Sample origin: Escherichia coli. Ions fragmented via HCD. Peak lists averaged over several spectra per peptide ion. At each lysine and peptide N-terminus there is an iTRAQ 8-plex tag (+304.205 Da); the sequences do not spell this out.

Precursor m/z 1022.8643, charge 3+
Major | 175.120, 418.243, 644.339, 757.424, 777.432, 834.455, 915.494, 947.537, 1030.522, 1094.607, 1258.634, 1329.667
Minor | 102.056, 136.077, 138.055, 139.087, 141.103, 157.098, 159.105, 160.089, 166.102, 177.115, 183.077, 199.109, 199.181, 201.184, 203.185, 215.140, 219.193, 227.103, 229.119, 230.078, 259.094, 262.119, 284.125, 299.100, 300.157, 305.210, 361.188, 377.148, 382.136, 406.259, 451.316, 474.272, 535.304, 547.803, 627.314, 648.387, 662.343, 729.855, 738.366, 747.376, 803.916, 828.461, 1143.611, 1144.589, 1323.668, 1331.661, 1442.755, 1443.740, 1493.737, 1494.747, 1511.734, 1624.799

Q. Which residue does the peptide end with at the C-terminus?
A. Arginine (R)

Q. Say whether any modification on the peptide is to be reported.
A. No modification to report.

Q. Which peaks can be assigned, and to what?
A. 102.06 -> imm E; 175.12 -> y1; 199.11 -> PE-CO internal; 215.14 -> TL internal; 227.10 -> PE internal; 229.12 -> DL internal; 230.08 -> ND internal; 262.12 -> FN internal; 284.13 -> PEG internal; 300.16 -> LEG internal; 305.21 -> cleaved tag; 377.15 -> FND internal; 406.26 -> b1; 418.24 -> y4; 535.30 -> b2; 627.31 -> y6-NH3; 644.34 -> y6; 648.39 -> b3; 757.42 -> y7; 777.43 -> b4; 828.46 -> y8; 834.46 -> b5; 915.49 -> y9; 947.54 -> b6; 1030.52 -> y10; 1094.61 -> b7; 1143.61 -> y11; 1258.63 -> y12; 1323.67 -> b9; 1329.67 -> y13; 1442.76 -> y14; 1443.74 -> y14 iso1; 1493.74 -> b11-H2O; 1494.75 -> b11-NH3

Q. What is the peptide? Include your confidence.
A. TELEGIFNDSTLLADLDSALPEGSVR, probability 0.99